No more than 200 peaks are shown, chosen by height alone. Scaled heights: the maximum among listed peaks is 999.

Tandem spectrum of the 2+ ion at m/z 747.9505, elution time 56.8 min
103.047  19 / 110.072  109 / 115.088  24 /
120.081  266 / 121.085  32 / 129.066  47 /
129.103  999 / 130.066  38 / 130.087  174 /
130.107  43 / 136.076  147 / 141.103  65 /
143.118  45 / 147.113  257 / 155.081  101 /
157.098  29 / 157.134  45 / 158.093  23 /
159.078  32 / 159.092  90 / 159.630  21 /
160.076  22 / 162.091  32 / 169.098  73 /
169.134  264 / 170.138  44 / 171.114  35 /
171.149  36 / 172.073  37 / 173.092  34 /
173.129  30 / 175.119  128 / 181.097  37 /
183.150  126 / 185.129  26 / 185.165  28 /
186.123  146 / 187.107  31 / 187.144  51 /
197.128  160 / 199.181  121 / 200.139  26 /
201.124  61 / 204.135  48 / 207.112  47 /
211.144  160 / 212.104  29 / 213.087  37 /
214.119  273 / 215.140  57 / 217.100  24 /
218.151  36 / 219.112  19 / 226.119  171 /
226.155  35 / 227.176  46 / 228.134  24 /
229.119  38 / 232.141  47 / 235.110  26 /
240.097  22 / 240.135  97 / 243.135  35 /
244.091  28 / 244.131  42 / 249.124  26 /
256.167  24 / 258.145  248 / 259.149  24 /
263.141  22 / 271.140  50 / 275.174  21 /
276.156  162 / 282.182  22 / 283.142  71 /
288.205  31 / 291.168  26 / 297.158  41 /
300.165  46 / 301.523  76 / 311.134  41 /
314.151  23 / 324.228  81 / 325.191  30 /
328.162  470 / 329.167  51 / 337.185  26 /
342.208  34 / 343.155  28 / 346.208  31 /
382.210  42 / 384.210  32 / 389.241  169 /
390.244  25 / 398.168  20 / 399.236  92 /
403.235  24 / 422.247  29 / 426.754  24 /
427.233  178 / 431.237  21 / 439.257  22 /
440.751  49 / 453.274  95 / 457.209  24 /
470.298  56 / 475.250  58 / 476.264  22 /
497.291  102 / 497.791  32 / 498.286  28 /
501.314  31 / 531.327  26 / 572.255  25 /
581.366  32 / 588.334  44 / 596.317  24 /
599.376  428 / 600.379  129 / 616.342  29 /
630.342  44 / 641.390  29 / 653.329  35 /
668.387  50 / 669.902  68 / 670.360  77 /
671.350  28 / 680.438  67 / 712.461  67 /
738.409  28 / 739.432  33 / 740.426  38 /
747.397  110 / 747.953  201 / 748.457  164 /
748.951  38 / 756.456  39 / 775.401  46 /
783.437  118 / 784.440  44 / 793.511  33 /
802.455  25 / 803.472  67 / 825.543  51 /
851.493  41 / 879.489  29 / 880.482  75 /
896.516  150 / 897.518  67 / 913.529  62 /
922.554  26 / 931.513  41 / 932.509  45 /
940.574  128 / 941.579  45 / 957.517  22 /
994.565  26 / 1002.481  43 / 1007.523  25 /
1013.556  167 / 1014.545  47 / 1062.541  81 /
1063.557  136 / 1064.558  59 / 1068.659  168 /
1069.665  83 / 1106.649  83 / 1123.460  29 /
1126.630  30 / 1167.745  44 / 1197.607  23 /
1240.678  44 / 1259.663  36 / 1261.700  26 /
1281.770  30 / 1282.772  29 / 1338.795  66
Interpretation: (cam)-VGNVKDLLPLLEK (prob. 90%)
Calculated monoisotopic mass: 1493.8817 Da
Mass error: +3.2 ppm
Matched intensity: 56%
Backbone bonds with an ion: 12 of 12
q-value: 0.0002
Protein match: Chaperonin GroEL (groL, A0ABY6I7C9)
Residues: 225-237
Organism: Streptomyces peucetius
Neutral mass: 1493.886 Da
Annotation: 129.103: a(1) | 130.087: y(1)-NH3 | 130.107: a(1) M+1 | 147.113: y(1) | 157.098: b(1) | 172.073: int GN | 183.150: int LP-CO | 186.123: a(2) | 199.181: int LL-CO | 201.124: int DL-CO | 211.144: int LP | 214.119: b(2) | 215.140: int LE-CO | 227.176: int LL | 229.119: int DL | 243.135: int LE | 244.131: int KD | 258.145: y(2)-H2O | 259.149: y(2)-H2O M+1 | 271.140: int GNV | 276.156: y(2) | 300.165: a(3) | 311.134: b(3)-NH3 | 324.228: int LLP | 328.162: b(3) | 329.167: b(3) M+1 | 389.241: y(3) | 390.244: y(3) M+1 | 399.236: a(4) | 427.233: b(4) | 439.257: int DLLP | 453.274: int PLLE | 470.298: int KDLL | 497.291: b(9)++ | 497.791: b(9)++ M+1 | 581.366: y(5)-H2O | 599.376: y(5) | 600.379: y(5) M+1 | 641.390: y(11)++ | 653.329: b(6)-NH3 | 669.902: y(12)++ | 670.360: b(6) | 712.461: y(6) | 739.432: precursor-NH3++ | 747.953: precursor++ | 748.457: precursor++ M+1 | 783.437: b(7) | 784.440: b(7) M+1 | 825.543: y(7) | 879.489: b(8)-NH3 | 896.516: b(8) | 897.518: b(8) M+1 | 922.554: y(8)-H2O | 940.574: y(8) | 941.579: y(8) M+1 | 1068.659: y(9) | 1069.665: y(9) M+1 | 1106.649: b(10) | 1167.745: y(10) | 1281.770: y(11) | 1282.772: y(11) M+1 | 1338.795: y(12)

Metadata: The sample originates from Streptomyces peucetius subsp. caesius. Proteins were proteolysed with trypsin. Instrument: Q Exactive HF; fragmentation: HCD.